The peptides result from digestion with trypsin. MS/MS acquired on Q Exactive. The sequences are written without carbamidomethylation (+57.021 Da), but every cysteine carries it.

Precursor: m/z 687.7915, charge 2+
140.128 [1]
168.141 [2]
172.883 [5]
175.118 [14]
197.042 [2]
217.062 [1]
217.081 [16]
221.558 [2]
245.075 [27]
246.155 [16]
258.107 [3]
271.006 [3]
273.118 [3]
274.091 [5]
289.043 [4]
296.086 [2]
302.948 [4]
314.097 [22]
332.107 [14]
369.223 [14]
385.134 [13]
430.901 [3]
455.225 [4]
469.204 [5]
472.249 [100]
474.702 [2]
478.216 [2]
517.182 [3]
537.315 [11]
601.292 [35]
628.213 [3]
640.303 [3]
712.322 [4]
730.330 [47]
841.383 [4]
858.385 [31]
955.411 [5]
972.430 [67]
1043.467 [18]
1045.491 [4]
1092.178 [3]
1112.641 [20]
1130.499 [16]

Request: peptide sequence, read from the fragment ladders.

For the precursor at m/z 687.7915 in charge state 2+, the neutral mass is 1373.568 Da.

y series, reading in from the C-terminus, initial value water plus a proton (19.018):
y1 175.118: +156.100 = R
y2 246.155: +71.037 = A
y4 472.249: +226.094 = maybe E + P; order not shown
y5 601.292: +129.043 = E
y6 730.330: +129.038 = E
y7 858.385: +128.055 = Q
y8 972.430: +114.045 = N
y9 1043.467: +71.037 = A
y10 1130.499: +87.032 = S
How far from the last y ion to MH+? 244.08 = maybe D + E, or M(+15.99) + P; order not shown

b-ion ladder, read starting at the N-terminus, from a single proton (1.007):
b2 245.075: +244.068 = maybe D + E; order not shown
b3 332.107: +87.032 = S
b5 517.182: +185.075 = maybe A + N, or G + Q; order not shown

These singly charged ions give only part of the sequence: <244.068>SANQEE<226.094>AR.

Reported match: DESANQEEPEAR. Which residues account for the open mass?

244.068 = DE (calculated 244.070)
226.094 = PE (calculated 226.095)
The whole peptide comes to 1373.570 Da, against 1373.568 measured.

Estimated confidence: 99%
What each peak is:
* 175.118 = y1
* 246.155 = y2
* 472.249 = y4
* 601.292 = y5
* 730.330 = y6
* 858.385 = y7
* 972.430 = y8
* 1043.467 = y9
* 1130.499 = y10
* 245.075 = b2
* 332.107 = b3
* 517.182 = b5
* 455.225 = y4-NH3
* 712.322 = y6-H2O
* 955.411 = y8-NH3
* 314.097 = b3-H2O
* 385.134 = b4-H2O
* 628.213 = b6-NH3
* 217.081 = a2
* 258.107 = int. QE
* 273.118 = int. SAN